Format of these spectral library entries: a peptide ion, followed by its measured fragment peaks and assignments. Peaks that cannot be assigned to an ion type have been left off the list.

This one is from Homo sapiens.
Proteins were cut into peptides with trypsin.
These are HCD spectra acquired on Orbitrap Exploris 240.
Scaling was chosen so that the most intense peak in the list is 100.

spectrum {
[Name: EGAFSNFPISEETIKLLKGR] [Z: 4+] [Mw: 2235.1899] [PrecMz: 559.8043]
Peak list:
> 102.055; 3 <a1+>
> 120.081; 100 <immonium F>
> 175.118; 3 <y1+>
> 183.149; 22 <internal PI-CO>
> 202.082; 10 <internal SN>
> 211.144; 7 <internal PI>
> 232.140; 6 <y2+>
> 258.108; 3 <b3+>
> 349.150; 4 <internal FSN>
> 359.170; 6 <internal NFP>
> 360.234; 5 <y3+>
> 387.166; 4 <b4-H2O+>
> 464.816; 3 <y8++>
> 473.317; 9 <y4+>
> 474.199; 3 <b5-H2O+>
> 495.299; 9 <y13+++>
> 529.338; 6 <y9++>
> 586.403; 12 <y5+>
> 589.224; 3 <b6-NH3+>
> 593.860; 5 <y10++>
> 637.376; 39 <y11++>
> 693.919; 16 <y12++>
> 714.498; 14 <y6+>
> 733.440; 3 <y13-H2O++>
> 733.941; 4 <y13-H2O++ isotope>
> 735.310; 5 <b7-H2O+>
> 742.444; 34 <y13++>
> 827.581; 6 <y7+>
> 928.634; 6 <y8+>
> 1273.749; 8 <y11+>
}
Estimated probability: 99%

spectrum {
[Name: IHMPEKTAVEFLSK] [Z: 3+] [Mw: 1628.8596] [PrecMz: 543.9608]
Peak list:
> 104.053; 12 <immonium M>
> 110.071; 52 <immonium H>
> 120.081; 19 <immonium F>
> 129.102; 94 <y1-H2O+>
> 130.086; 19 <y1-NH3+>
> 145.097; 13 <internal TA-CO>
> 147.112; 25 <y1+>
> 173.092; 11 <internal TA>
> 199.107; 14 <internal PE-CO>
> 216.134; 12 <y2-H2O+>
> 223.155; 22 <a2+>
> 227.102; 18 <internal PE>
> 234.144; 41 <y2+>
> 241.111; 8 <internal HM-CO>
> 251.150; 100 <b2+>
> 269.106; 29 <internal HM>
> 347.228; 15 <y3+>
> 355.196; 24 <internal PEK>
> 358.141; 12 <internal MPE>
> 376.186; 10 <internal VEF>
> 382.190; 56 <b3+>
> 486.237; 8 <internal MPEK>
> 494.297; 22 <y4+>
> 506.266; 8 <y13+++>
> 623.342; 24 <y5+>
> 624.844; 23 <y11++>
> 690.365; 12 <y12++>
> 690.863; 12 <y12++ isotope>
> 722.406; 29 <y6+>
> 793.442; 30 <y7+>
> 894.490; 26 <y8+>
}
Estimated probability: 99%

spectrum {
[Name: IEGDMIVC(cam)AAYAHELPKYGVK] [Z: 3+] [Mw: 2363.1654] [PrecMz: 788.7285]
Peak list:
> 102.055; 11 <immonium E>
> 104.053; 19 <immonium M>
> 110.072; 14 <immonium H>
> 129.102; 40 <y1-H2O+>
> 136.076; 15 <immonium Y>
> 147.113; 12 <y1+>
> 215.139; 100 <a2+>
> 243.134; 55 <b2+>
> 284.088; 11 <internal EGD-H2O>
> 302.098; 20 <internal EGD>
> 303.111; 14 <internal C(cam)AA>
> 303.202; 14 <y3+>
> 304.095; 24 <internal GDM>
> 415.182; 15 <b4+>
> 417.179; 14 <internal GDMI>
> 433.139; 11 <internal EGDM>
> 466.266; 18 <y4+>
> 545.309; 14 <internal PKYGV>
> 546.222; 12 <b5+>
> 691.414; 48 <y6+>
> 723.890; 10 <y13++>
> 803.906; 23 <y14++>
> 853.441; 38 <y15++>
> 909.985; 13 <y16++>
> 910.484; 17 <y16++ isotope>
> 933.544; 14 <y8+>
> 1061.530; 25 <y19++>
> 1070.600; 24 <y9+>
> 1141.637; 18 <y10+>
> 1304.703; 13 <y11+>
> 1375.738; 10 <y12+>
> 1606.816; 9 <y14+>
}
Estimated probability: 99%